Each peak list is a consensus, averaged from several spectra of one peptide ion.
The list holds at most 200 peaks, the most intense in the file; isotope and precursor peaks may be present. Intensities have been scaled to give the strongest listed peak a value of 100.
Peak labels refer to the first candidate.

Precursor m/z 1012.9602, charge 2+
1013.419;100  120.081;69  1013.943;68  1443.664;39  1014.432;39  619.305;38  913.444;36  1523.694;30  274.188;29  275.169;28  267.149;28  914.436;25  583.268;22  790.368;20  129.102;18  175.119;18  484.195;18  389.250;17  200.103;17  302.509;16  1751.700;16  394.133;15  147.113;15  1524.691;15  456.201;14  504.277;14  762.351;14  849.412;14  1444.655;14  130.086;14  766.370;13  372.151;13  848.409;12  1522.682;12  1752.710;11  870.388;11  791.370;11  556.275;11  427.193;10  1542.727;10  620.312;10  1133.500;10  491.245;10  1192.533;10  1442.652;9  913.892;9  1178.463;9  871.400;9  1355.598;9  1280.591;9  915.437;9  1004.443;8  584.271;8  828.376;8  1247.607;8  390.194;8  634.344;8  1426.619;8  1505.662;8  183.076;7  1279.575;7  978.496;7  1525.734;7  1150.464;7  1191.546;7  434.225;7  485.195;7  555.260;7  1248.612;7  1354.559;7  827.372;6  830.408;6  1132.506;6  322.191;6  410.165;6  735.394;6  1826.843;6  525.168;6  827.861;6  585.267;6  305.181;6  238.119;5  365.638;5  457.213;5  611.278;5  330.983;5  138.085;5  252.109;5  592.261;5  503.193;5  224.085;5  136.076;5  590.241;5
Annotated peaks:
* 175.119 = y1
* 274.188 = y2
* 790.368 = y7
* 1132.506 = y10
* 1279.575 = y11
* 1442.652 = y12
* 484.195 = b4
* 583.268 = b5
* 1751.700 = b15
* 1523.694 = y13-H2O
* 762.351 = y13-H2O++
* 456.201 = a4
* 1004.443 = parent-NH3++
* 120.081 = imm F
* 136.076 = imm Y
* 485.195 = b4 13C
* 584.271 = b5 13C
* 585.267 = b5 13C2
* 791.370 = y7 13C
* 1280.591 = y11 13C
* 1524.691 = y13-H2O 13C
* 1752.710 = b15 13C
Top hit: MTNHVYFNLDGEQSDVR (90%)
Modified residues: none
Elemental formula: C86H129N25O30S
Calculated mass: 2023.9058 Da
Share of listed intensity explained: 27%
Cleavages seen: 7 of 16
From protein: Aldose 1-epimerase (galM, P0A9C3)
Species: Escherichia coli
Order not fixed by the main ion series: M1-H4, N8-D10, G11-D15

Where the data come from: The sample analysed here came from Escherichia coli. Peptide fragmentation: HCD.